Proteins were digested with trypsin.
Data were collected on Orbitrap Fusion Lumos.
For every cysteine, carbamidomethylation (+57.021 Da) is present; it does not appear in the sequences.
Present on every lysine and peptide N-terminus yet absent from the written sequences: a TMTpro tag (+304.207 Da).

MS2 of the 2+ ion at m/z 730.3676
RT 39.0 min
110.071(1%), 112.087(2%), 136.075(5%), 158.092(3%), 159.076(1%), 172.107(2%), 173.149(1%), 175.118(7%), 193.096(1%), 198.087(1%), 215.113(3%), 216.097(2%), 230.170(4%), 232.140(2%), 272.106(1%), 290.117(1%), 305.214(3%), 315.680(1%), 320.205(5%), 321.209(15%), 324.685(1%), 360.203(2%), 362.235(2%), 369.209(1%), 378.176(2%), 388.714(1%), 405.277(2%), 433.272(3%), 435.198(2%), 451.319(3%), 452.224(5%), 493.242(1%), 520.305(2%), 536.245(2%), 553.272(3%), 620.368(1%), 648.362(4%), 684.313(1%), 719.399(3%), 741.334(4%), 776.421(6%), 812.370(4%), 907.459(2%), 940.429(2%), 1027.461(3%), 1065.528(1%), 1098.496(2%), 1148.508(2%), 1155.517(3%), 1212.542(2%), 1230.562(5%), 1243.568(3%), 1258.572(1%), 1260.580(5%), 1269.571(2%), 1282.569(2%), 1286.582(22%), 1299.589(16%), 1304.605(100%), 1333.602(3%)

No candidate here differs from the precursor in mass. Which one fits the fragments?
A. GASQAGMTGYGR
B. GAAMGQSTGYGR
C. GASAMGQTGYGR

A, i.e. GASQAGMTGYGR. Matches among the b and y ions: 18 for A, 10 for B and 13 for C.

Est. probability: 99%
Identified fragments: 175.12 -> y1, 776.42 -> b6, 136.08 -> imm Y, 452.22 -> y4, 648.36 -> b4, 812.37 -> y8, 741.33 -> y7, 158.09 -> y1-17, 215.11 -> y2-17, 719.40 -> b5, 1027.46 -> y10, 305.21 -> cleaved tag, 553.27 -> y5, 433.27 -> b2, 378.18 -> y3-17, 520.31 -> b3, 232.14 -> y2, 362.24 -> b1, 1098.50 -> y11, 940.43 -> y9, 112.09 -> imm R-17, 435.20 -> y4-17, 405.28 -> a2, 536.25 -> y5-17, 907.46 -> b7, 272.11 -> GMT-18 internal, 684.31 -> y6, 620.37 -> a4, 1065.53 -> b9, 290.12 -> GMT internal